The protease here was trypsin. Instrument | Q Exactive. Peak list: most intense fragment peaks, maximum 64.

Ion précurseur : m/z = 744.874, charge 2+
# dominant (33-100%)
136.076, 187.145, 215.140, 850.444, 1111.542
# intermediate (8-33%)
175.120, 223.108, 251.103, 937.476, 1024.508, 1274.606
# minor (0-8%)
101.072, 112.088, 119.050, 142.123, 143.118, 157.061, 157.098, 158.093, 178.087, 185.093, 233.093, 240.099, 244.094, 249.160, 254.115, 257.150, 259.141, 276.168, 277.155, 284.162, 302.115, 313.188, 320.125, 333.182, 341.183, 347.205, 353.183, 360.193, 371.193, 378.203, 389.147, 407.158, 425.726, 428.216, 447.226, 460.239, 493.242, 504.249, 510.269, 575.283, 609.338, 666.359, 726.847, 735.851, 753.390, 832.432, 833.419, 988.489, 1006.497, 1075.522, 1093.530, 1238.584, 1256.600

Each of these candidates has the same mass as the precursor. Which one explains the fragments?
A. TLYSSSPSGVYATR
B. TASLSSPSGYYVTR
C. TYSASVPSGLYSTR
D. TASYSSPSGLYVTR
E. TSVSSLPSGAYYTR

Selected: A, TLYSSSPSGVYATR. b and y ions matched: 15 for A, 3 for B, 2 for C, 2 for D and 2 for E.

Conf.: 99%
Interpreted peaks:
imm R-NH3	112.088
imm Y	136.076
GV internal	157.098
y1-NH3	158.093
y1	175.120
SP internal	185.093
a2	187.145
b2	215.140
YS-CO internal	223.108
YS-H2O internal	233.093
LY-CO internal	249.160
YS internal	251.103
y2-NH3	259.141
y2	276.168
LY internal	277.155
PSGV internal	341.183
y3	347.205
b3-H2O	360.193
b3	378.203
y8++	425.726
b4-H2O	447.226
y9-H2O++	460.239
y4-NH3	493.242
y10-NH3++	504.249
y4	510.269
PSGVYA internal	575.283
y5	609.338
y6	666.359
y7	753.390
y8-H2O	832.432
y8-NH3	833.419
y8	850.444
y9	937.476
y10-H2O	1006.497
y10	1024.508
y11-H2O	1093.530
y11	1111.542
y12-H2O	1256.600
y12	1274.606